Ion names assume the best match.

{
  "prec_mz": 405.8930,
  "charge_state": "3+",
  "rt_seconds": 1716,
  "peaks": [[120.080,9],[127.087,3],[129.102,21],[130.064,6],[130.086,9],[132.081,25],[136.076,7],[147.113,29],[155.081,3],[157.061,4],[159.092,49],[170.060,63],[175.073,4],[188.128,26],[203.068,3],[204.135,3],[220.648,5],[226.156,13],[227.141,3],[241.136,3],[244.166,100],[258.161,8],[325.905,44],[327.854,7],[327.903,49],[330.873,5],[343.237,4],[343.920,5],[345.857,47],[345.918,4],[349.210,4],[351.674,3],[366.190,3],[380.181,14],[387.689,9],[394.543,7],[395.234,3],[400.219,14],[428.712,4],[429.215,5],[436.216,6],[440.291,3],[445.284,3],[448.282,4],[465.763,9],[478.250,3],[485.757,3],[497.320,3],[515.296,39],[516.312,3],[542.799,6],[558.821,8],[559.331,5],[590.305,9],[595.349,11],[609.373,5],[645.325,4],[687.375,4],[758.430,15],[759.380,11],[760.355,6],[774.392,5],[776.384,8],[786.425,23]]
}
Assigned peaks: {"y1+ +K": 147.113, "y2+ +P": 244.166, "y3+ +V": 343.237, "y4+ +P": 440.291, "y4++": 220.648, "y8++": 465.763, "y9++ +V": 515.296, "b6+": 776.384, "y1-H2O+": 129.102, "y1-NH3+": 130.086, "y2-H2O+": 226.156, "y2-NH3+": 227.141, "b5-NH3++": 351.674, "b6-NH3++": 380.181, "b7-NH3++": 428.712, "b8-NH3++": 478.250, "a2+": 258.161, "precursor-NH3+++": 400.219, "Imm-Y": 136.076, "Imm-W": 159.092}
ID: WVRYNGPVPK, 0.99
Chemical formula: C58H86N16O13; Precursor mass error: +0.9 ppm; Explained intensity: 42%; Source protein: Semaphorin-4D (SEMA4D, Q92854); Residues: 355-364; Taxon: Homo sapiens; Neutral mass: 1214.657 Da

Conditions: Material from Homo sapiens was analysed. Digestion: trypsin. The method of fragmentation was HCD.